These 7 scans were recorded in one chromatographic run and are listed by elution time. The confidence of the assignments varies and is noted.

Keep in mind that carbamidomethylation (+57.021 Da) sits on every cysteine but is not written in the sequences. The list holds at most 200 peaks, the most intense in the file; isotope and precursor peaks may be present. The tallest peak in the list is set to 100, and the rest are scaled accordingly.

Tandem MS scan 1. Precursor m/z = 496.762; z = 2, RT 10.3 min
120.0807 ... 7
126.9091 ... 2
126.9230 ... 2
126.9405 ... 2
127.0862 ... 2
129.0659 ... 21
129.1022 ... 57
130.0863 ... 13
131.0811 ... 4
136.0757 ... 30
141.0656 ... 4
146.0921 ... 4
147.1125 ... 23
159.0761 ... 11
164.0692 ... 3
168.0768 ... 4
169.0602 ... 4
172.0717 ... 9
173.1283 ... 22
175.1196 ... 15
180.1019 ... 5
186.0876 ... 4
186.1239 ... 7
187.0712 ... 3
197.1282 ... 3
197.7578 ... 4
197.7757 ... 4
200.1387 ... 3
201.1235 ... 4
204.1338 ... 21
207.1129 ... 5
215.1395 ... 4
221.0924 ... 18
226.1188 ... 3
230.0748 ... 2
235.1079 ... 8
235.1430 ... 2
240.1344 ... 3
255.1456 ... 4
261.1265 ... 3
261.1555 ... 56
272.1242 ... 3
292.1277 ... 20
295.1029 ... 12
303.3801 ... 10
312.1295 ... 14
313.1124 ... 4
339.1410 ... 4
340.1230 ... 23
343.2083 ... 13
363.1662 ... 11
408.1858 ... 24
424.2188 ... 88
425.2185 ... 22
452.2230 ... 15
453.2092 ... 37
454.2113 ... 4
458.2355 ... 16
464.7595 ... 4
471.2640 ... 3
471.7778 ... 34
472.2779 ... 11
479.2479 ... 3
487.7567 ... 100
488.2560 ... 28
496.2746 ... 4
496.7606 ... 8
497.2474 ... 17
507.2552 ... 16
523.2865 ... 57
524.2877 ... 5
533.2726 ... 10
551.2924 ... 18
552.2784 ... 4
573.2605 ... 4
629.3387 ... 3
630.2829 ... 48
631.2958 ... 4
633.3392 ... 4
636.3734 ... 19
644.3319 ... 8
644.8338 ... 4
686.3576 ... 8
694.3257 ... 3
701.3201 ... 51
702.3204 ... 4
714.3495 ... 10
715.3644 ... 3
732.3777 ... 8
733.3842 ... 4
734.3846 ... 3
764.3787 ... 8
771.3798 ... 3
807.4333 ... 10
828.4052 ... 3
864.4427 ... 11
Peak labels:
147.1125: y_1
204.1338: y_2
261.1555: y_3
424.2188: y_4
523.2865: y_5
636.3734: y_6
807.4333: y_8
186.0876: b_2
129.1022: y_1-H2O
130.0863: y_1-NH3
186.1239: y_2-H2O
168.0768: b_2-H2O
169.0602: b_2-NH3
339.1410: b_4-H2O
340.1230: b_4-NH3
452.2230: b_5-H2O
453.2092: b_5-NH3
551.2924: b_6-H2O
552.2784: b_6-NH3
714.3495: b_7-H2O
771.3798: b_8-H2O
828.4052: b_9-H2O
487.7567: p-H2O++
496.7606: p++
172.0717: int. GN
221.0924: int. YG
136.0757: immonium Y
425.2185: y_4 isotope
454.2113: b_5-NH3 isotope
488.2560: p-H2O++ isotope
524.2877: y_5 isotope
Top candidate: QGGNIVYGGK (0.99)
Cleavages seen: 7 of 9 | Order not fixed by the main ion series: Q1-G2, G3-N4

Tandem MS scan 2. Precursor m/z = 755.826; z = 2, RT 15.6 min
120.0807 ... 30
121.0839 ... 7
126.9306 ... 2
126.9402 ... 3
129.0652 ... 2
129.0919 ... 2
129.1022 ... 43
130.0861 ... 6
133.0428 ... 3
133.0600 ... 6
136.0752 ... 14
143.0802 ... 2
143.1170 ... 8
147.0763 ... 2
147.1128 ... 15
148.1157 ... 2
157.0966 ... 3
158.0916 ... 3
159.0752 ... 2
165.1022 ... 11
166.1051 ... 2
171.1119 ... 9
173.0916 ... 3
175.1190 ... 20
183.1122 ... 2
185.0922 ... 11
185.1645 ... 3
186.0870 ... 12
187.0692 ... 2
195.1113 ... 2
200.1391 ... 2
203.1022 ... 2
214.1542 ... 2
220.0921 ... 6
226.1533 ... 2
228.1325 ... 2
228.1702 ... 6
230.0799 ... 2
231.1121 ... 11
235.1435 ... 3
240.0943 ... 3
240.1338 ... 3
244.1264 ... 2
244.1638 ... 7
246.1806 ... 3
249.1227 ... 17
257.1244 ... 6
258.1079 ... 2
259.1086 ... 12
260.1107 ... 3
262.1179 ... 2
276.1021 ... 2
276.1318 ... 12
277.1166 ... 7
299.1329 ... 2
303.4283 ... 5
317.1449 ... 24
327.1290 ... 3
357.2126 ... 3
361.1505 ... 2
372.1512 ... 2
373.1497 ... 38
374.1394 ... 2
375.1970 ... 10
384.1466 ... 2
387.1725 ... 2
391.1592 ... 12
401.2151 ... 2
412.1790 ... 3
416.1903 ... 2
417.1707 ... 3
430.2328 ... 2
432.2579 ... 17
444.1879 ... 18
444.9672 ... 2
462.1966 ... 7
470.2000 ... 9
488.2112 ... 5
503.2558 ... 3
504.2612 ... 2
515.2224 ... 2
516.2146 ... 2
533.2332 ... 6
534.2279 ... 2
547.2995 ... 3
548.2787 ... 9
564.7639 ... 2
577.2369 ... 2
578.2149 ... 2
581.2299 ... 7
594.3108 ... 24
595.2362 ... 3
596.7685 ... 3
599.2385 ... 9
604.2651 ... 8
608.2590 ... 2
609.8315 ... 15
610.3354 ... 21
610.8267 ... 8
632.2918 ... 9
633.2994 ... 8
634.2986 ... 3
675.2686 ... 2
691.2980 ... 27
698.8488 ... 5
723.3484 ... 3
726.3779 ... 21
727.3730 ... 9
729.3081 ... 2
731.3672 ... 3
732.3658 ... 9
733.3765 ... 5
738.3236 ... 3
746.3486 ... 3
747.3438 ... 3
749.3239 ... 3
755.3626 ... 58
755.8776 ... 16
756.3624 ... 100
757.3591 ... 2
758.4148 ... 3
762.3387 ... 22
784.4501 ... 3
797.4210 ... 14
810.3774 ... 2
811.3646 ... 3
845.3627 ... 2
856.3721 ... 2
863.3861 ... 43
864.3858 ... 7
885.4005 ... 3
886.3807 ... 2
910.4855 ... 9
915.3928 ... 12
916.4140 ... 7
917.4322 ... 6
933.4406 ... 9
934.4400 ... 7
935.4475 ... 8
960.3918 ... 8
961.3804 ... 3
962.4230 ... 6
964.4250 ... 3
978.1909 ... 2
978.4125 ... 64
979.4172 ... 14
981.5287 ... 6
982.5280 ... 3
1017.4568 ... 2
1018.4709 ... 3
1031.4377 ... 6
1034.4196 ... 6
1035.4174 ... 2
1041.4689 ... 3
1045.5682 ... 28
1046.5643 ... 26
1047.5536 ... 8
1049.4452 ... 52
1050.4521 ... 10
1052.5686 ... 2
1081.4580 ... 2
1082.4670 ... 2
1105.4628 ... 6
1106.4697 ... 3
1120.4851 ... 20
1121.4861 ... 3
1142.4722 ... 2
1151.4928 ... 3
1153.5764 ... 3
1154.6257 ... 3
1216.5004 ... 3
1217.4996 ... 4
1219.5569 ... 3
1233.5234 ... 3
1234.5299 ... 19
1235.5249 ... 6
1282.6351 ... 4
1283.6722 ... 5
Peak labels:
175.1190: y_1
375.1970: y_3
604.2651: y_5
691.2980: y_6
762.3387: y_7
863.3861: y_8
978.4125: y_9
1049.4452: y_10
1120.4851: y_11
1234.5299: y_12
277.1166: b_2
391.1592: b_3
462.1966: b_4
533.2332: b_5
158.0916: y_1-NH3
845.3627: y_8-H2O
960.3918: y_9-H2O
961.3804: y_9-NH3
1031.4377: y_10-H2O
1216.5004: y_12-H2O
1217.4996: y_12-NH3
259.1086: b_2-H2O
373.1497: b_3-H2O
374.1394: b_3-NH3
444.1879: b_4-H2O
515.2224: b_5-H2O
516.2146: b_5-NH3
249.1227: a_2
143.0802: int. AA
159.0752: int. AS
173.0916: int. TA
186.0870: int. NA
187.0692: int. AD
257.1244: int. NAA
258.1079: int. AAD
262.1179: int. FN
372.1512: int. NAAD
120.0807: immonium F
121.0839: immonium F isotope
260.1107: b_2-H2O isotope
864.3858: y_8 isotope
979.4172: y_9 isotope
1050.4521: y_10 isotope
1121.4861: y_11 isotope
1235.5249: y_12 isotope
Top candidate: EFNAADTASNDAER (0.99)
Cleavages seen: 10 of 13 | Order not fixed by the main ion series: E1-F2, N10-D11, A12-E13

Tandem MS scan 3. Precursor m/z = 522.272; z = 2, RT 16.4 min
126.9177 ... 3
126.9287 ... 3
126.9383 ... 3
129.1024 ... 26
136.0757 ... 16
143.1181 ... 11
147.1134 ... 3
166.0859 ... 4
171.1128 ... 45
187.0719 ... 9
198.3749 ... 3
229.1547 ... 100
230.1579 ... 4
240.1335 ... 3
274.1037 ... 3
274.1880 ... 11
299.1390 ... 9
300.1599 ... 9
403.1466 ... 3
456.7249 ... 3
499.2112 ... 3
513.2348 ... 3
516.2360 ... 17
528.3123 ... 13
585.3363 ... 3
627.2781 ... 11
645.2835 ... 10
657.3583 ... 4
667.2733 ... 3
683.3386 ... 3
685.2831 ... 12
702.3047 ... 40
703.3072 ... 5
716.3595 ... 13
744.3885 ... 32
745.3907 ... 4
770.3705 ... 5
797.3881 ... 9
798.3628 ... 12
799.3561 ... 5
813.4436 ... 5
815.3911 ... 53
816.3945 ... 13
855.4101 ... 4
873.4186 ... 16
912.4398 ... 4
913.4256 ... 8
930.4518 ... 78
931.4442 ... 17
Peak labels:
229.1547: y_2
528.3123: y_5
657.3583: y_6
744.3885: y_7
873.4186: y_8
930.4518: y_9
171.1128: b_2
300.1599: b_3
516.2360: b_5
815.3911: b_8
912.4398: b_9
456.7249: b_9++
855.4101: y_8-H2O
913.4256: y_9-NH3
683.3386: b_7-H2O
797.3881: b_8-H2O
798.3628: b_8-NH3
143.1181: a_2
187.0719: int. GE
274.1037: int. GES
403.1466: int. GESE
230.1579: y_2 isotope
745.3907: y_7 isotope
816.3945: b_8 isotope
Top candidate: IGESEKGNPL (0.99)
Cleavages seen: 7 of 9 | Order not fixed by the main ion series: K6-N8

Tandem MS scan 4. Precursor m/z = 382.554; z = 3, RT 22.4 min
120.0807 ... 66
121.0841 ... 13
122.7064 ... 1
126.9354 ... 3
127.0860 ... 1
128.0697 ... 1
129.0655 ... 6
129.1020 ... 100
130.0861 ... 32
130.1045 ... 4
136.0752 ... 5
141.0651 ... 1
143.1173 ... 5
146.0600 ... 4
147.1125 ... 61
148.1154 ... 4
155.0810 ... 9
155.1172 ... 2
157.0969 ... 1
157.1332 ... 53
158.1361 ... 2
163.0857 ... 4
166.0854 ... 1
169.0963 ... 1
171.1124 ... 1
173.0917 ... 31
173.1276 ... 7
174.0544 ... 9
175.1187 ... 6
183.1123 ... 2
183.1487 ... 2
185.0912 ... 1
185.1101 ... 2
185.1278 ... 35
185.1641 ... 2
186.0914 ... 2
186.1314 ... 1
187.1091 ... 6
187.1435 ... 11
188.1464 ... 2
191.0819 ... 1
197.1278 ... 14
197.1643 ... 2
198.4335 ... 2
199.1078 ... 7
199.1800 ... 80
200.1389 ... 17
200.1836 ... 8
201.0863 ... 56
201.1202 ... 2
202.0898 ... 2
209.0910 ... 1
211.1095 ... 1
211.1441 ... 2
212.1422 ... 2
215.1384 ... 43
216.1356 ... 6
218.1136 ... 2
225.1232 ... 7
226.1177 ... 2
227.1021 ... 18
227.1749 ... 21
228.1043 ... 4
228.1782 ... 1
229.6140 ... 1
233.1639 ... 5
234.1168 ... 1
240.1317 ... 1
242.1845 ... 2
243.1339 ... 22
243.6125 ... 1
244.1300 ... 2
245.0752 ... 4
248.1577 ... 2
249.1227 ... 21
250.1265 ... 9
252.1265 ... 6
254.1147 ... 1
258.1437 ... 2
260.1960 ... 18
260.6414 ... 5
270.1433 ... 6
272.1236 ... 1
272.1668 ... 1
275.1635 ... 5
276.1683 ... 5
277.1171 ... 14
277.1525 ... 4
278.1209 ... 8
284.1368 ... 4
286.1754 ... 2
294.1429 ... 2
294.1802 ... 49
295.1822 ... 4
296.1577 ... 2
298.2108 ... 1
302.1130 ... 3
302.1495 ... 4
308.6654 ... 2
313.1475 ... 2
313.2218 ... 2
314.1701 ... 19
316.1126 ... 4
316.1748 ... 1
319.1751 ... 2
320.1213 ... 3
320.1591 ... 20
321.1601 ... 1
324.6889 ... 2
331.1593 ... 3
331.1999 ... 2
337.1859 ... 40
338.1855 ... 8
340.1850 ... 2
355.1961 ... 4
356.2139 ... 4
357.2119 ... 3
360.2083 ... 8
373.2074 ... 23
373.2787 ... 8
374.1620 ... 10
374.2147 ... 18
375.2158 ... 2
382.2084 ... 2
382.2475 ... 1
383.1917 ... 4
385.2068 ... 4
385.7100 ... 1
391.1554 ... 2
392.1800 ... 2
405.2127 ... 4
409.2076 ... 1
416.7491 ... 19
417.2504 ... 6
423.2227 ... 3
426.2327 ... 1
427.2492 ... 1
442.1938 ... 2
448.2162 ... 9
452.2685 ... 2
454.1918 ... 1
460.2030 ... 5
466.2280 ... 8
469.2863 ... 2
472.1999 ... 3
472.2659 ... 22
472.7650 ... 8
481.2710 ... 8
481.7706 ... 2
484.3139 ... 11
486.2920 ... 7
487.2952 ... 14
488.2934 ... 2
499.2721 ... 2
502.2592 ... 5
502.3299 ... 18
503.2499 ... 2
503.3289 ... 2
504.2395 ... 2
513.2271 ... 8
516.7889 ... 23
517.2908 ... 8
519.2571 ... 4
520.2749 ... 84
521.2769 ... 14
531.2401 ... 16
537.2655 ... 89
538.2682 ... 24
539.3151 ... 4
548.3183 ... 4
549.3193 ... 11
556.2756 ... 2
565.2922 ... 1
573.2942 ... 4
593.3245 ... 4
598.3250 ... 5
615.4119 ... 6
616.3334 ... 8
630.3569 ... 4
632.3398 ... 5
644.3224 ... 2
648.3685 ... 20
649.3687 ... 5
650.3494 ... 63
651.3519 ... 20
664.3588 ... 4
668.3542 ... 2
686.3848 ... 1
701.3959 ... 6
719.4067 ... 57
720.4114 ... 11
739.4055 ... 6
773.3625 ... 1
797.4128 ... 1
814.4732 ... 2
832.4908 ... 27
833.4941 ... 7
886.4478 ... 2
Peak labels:
147.1125: y_1
294.1802: y_2
423.2227: y_3
520.2749: y_4
260.6414: y_4++
648.3685: y_5
324.6889: y_5++
719.4067: y_6
360.2083: y_6++
832.4908: y_7
416.7491: y_7++
481.2710: y_8++
516.7889: y_9++
185.1278: b_2
314.1701: b_3
427.2492: b_4
129.1020: y_1-H2O
130.0861: y_1-NH3
276.1683: y_2-H2O
277.1525: y_2-NH3
405.2127: y_3-H2O
503.2499: y_4-NH3
252.1265: y_4-NH3++
630.3569: y_5-H2O
316.1748: y_5-NH3++
701.3959: y_6-H2O
814.4732: y_7-H2O
472.2659: y_8-H2O++
296.1577: b_3-H2O
157.1332: a_2
286.1754: a_3
313.2218: int. IAK
337.1859: int. KPE-H2O
355.1961: int. KPE
385.2068: int. AEIA
426.2327: int. AKPE
120.0807: immonium F
121.0841: immonium F isotope
130.1045: y_1-H2O isotope
148.1154: y_1 isotope
158.1361: a_2 isotope
186.1314: b_2 isotope
295.1822: y_2 isotope
338.1855: int. KPE-H2O isotope
417.2504: y_7++ isotope
472.7650: y_8-H2O++ isotope
481.7706: y_8++ isotope
517.2908: y_9++ isotope
521.2769: y_4 isotope
649.3687: y_5 isotope
720.4114: y_6 isotope
833.4941: y_7 isotope
Top candidate: LAEIAKPEFK (0.90)
Cleavages seen: 9 of 9 | Order not fixed by the main ion series: none

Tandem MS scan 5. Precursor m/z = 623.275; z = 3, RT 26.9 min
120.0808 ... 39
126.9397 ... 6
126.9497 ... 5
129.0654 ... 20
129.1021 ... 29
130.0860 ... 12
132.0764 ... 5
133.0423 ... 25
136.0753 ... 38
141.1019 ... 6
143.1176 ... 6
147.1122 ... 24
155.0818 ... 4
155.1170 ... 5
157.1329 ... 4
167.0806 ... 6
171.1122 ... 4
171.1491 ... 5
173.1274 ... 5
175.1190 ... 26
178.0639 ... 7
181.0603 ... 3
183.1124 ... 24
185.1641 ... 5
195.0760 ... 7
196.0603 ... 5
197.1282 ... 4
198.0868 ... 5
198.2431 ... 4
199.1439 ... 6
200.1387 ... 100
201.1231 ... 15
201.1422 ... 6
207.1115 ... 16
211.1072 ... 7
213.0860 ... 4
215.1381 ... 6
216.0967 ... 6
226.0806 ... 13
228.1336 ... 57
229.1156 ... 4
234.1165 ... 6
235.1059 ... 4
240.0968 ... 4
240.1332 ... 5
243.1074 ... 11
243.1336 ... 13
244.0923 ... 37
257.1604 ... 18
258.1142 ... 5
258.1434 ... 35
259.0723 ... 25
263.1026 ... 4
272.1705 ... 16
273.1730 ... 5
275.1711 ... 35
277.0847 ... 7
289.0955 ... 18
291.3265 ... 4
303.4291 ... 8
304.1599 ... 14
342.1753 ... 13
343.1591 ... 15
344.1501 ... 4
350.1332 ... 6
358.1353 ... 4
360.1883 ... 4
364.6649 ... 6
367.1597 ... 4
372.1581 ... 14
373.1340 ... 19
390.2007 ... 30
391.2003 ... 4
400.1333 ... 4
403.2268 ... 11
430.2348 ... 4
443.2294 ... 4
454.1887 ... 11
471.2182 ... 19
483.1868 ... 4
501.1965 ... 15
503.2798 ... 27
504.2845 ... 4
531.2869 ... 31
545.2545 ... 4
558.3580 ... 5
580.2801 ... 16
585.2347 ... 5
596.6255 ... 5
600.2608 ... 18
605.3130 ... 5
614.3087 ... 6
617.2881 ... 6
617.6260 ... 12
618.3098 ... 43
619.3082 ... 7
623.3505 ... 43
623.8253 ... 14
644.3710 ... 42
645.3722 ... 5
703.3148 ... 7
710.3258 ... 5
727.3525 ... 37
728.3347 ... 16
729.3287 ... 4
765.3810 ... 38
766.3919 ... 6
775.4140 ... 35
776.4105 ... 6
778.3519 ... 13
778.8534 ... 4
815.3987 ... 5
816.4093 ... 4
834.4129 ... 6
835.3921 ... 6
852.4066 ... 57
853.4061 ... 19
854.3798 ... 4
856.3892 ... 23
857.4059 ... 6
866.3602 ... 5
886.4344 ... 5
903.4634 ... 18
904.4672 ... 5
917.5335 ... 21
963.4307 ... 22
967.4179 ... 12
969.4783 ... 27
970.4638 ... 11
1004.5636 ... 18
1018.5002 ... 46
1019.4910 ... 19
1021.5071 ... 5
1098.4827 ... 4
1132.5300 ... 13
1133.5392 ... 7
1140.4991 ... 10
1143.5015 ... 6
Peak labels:
147.1122: y_1
275.1711: y_2
390.2007: y_3
503.2798: y_4
618.3098: y_5
765.3810: y_6
852.4066: y_7
1140.4991: y_9
228.1336: b_2
342.1753: b_3
471.2182: b_4
600.2608: b_5
129.1021: y_1-H2O
130.0860: y_1-NH3
257.1604: y_2-H2O
258.1434: y_2-NH3
835.3921: y_7-NH3
963.4307: y_8-NH3
211.1072: b_2-NH3
454.1887: b_4-NH3
200.1387: a_2
350.1332: int. SFD
373.1340: int. NEE
501.1965: int. NEEQ
120.0808: immonium F
133.0423: immonium C(cam)
201.1422: a_2 isotope
391.2003: y_3 isotope
504.2845: y_4 isotope
619.3082: y_5 isotope
853.4061: y_7 isotope
Top candidate: NINEEQCQSFDIDQK (0.99)
Cleavages seen: 12 of 14 | Order not fixed by the main ion series: N1-I2, C7-Q8
Likely also present: LNDQMIQVER, 2+, precursor 623.32. Ions: y_1 175.1190, y_2 304.1599, b_3 343.1591, y_3 403.2268, y_4 531.2869, y_5 644.3710, y_6 775.4140, y_7 903.4634, y_8 1018.5002

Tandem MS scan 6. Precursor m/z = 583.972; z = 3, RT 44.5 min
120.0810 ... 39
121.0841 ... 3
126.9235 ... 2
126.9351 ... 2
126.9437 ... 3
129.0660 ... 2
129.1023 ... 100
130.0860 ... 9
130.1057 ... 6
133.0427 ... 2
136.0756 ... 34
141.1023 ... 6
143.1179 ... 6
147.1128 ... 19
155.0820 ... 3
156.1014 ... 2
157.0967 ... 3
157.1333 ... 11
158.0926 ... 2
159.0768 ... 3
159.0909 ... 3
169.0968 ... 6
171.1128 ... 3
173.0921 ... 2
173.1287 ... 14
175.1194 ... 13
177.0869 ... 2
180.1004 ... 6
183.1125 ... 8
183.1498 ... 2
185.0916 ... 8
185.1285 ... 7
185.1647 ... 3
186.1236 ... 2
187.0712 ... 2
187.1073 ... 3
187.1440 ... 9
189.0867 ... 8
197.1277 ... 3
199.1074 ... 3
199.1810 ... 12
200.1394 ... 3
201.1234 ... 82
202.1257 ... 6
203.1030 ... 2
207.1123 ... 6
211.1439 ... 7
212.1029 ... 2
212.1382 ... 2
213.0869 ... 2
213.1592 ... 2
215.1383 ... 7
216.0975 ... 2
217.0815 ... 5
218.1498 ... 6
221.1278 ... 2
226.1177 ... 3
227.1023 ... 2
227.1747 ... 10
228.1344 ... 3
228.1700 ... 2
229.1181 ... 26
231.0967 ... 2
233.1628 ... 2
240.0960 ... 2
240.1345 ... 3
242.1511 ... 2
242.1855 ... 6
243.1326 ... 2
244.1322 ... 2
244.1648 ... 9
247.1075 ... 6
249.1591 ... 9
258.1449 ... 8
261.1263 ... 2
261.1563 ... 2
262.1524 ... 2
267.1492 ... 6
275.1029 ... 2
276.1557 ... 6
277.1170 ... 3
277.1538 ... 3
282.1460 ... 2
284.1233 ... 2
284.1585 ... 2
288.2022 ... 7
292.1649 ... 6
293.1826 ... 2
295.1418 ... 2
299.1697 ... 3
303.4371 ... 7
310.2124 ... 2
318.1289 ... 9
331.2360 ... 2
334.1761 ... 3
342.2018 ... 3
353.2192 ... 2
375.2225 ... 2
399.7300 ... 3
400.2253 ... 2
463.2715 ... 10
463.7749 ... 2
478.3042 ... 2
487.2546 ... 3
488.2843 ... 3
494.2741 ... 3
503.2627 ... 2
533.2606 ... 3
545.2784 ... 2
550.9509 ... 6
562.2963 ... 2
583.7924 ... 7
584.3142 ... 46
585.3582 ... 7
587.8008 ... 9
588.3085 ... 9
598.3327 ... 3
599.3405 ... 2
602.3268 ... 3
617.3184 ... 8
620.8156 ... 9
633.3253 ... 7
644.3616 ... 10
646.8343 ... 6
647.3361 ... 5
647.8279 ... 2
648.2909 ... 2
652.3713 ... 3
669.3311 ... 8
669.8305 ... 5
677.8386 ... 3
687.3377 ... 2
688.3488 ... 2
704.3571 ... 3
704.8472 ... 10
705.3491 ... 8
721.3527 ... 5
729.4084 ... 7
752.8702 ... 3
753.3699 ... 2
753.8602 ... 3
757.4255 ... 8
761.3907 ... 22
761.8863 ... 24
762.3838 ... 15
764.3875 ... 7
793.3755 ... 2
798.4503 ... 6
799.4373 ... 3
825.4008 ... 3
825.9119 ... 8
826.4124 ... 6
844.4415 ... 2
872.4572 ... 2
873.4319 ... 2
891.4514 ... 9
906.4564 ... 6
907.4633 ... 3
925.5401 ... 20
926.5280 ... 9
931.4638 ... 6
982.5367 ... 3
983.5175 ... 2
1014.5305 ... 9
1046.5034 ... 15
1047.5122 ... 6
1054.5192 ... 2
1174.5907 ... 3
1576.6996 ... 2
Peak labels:
147.1128: y_1
276.1557: y_2
375.2225: y_3
293.1826: y_5++
729.4084: y_7
844.4415: y_8
931.4638: y_9
1046.5034: y_10
1174.5907: y_11
587.8008: y_11++
669.3311: y_12++
704.8472: y_13++
761.3907: y_14++
229.1181: b_2
342.2018: b_3
906.4564: b_8
688.3488: b_13++
129.1023: y_1-H2O
130.0860: y_1-NH3
258.1449: y_2-H2O
752.8702: y_14-NH3++
201.1234: a_2
310.2124: int. PLV
136.0756: immonium Y
130.1057: y_1-H2O isotope
202.1257: a_2 isotope
669.8305: y_12++ isotope
705.3491: y_13++ isotope
753.3699: y_14-NH3++ isotope
761.8863: y_14++ isotope
762.3838: y_14++ 2nd isotope
907.4633: b_8 isotope
1047.5122: y_10 isotope
Top candidate: DILAYKDSDGSPLVEK (0.90)
Cleavages seen: 12 of 15 | Order not fixed by the main ion series: D1-I2, G10-S11, P12-L13

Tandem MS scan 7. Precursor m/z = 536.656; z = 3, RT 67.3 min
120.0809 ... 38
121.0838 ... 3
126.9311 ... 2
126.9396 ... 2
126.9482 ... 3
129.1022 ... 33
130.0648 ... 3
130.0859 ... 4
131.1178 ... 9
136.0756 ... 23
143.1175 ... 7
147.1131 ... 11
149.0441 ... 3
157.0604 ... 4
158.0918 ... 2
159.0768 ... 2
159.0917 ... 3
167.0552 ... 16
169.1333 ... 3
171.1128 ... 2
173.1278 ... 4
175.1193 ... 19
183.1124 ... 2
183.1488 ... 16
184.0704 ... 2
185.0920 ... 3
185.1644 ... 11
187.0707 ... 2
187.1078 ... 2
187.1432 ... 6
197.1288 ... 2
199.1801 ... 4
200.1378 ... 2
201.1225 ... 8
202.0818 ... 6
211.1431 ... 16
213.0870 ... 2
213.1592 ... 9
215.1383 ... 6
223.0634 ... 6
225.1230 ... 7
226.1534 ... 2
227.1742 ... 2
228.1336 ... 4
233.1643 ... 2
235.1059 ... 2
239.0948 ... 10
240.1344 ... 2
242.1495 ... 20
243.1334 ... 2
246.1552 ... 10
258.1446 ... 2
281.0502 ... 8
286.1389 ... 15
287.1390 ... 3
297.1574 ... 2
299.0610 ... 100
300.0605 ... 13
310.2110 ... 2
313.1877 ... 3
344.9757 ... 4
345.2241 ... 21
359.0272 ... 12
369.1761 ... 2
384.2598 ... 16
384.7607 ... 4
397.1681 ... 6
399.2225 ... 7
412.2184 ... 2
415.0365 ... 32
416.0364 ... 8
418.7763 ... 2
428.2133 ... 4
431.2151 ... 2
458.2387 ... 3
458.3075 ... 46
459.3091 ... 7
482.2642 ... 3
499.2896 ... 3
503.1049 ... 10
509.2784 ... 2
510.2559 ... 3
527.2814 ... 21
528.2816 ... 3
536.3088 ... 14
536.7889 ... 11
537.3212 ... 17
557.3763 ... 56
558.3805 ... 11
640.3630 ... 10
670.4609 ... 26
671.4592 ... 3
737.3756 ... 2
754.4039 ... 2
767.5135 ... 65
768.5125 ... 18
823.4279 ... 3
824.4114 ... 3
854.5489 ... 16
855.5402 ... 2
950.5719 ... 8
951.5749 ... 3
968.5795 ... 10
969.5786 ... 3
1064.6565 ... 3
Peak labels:
175.1193: y_1
246.1552: y_2
345.2241: y_3
458.3075: y_4
557.3763: y_5
670.4609: y_6
767.5135: y_7
384.2598: y_7++
854.5489: y_8
968.5795: y_9
242.1495: b_2
313.1877: b_3
428.2133: b_4
527.2814: b_5
640.3630: b_6
754.4039: b_7
158.0918: y_1-NH3
950.5719: y_9-H2O
225.1230: b_2-NH3
510.2559: b_5-NH3
737.3756: b_7-NH3
823.4279: b_8-H2O
824.4114: b_8-NH3
499.2896: a_5
143.1175: int. VA-CO
159.0768: int. AD-CO
171.1128: int. VA
183.1488: int. PL-CO
184.0704: int. NS-H2O
185.0920: int. SP
185.1644: int. VL-CO
187.0707: int. AD
200.1378: int. LN-CO
202.0818: int. NS
211.1431: int. PL
213.1592: int. VL
228.1336: int. LN
286.1389: int. ADV
310.2110: int. PLV
399.2225: int. ADVL
412.2184: int. LNSP
384.7607: y_7++ isotope
459.3091: y_4 isotope
528.2816: b_5 isotope
558.3805: y_5 isotope
671.4592: y_6 isotope
768.5125: y_7 isotope
951.5749: y_9-H2O isotope
969.5786: y_9 isotope
Top candidate: LQADVLNSPLVLVAR (0.65); alternatively LQADVLNSPLVIVAR (0.30)
These differ only by I and L, which have the same mass.

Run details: Proteins were subjected to digestion with trypsin. Fragmented using HCD.